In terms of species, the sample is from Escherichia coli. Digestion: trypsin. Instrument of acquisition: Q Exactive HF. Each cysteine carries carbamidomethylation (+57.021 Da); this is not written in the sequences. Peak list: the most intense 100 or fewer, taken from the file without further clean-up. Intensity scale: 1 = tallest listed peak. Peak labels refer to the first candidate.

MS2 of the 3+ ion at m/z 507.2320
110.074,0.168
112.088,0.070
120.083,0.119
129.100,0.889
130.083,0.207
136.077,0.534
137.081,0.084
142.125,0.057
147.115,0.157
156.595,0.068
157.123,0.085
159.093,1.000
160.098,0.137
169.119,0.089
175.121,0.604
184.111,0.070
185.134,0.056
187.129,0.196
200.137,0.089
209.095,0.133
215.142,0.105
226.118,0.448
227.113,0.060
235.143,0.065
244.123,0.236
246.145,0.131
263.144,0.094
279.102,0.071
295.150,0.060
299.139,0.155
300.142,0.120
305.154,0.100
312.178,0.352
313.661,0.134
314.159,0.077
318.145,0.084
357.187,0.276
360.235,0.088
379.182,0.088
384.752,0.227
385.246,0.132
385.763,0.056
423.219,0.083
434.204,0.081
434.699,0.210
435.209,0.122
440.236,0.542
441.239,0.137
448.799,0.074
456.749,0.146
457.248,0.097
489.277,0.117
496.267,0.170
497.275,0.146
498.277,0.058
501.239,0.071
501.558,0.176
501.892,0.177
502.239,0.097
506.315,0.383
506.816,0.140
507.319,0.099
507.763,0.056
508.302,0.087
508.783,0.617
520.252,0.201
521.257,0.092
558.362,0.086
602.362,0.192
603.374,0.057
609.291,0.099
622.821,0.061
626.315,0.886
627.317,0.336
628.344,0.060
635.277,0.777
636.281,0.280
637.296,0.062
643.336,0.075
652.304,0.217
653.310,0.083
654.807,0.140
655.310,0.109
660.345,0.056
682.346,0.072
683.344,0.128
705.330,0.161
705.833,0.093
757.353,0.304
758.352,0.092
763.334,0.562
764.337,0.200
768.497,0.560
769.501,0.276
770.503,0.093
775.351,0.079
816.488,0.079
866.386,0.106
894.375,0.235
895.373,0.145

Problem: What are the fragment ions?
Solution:
* 175.121 = y1
* 312.178 = y2
* 156.595 = y2^2
* 440.236 = y3
* 626.315 = y4
* 313.661 = y4^2
* 757.353 = y5
* 379.182 = y5^2
* 357.187 = b3
* 520.252 = b4
* 635.277 = b5
* 318.145 = b5^2
* 763.334 = b6
* 894.375 = b7
* 295.150 = y2-17
* 609.291 = y4-17
* 434.699 = y6-17^2
* 502.239 = b4-18
* 866.386 = a7
* 501.558 = parent-17^3
* 112.088 = imm. R-17
* 136.077 = imm. Y
* 159.093 = imm. W
* 137.081 = imm. Y+i
* 160.098 = imm. W+i
* 314.159 = y4^2+i
* 441.239 = y3+i
* 501.892 = parent-17^3+i
* 521.257 = b4+i
* 627.317 = y4+i
* 636.281 = b5+i
* 758.352 = y5+i
* 764.337 = b6+i
* 895.373 = b7+i

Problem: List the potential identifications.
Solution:
- RAEYDQMWQHR (99%)

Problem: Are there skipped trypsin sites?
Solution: 1 altogether: after R1.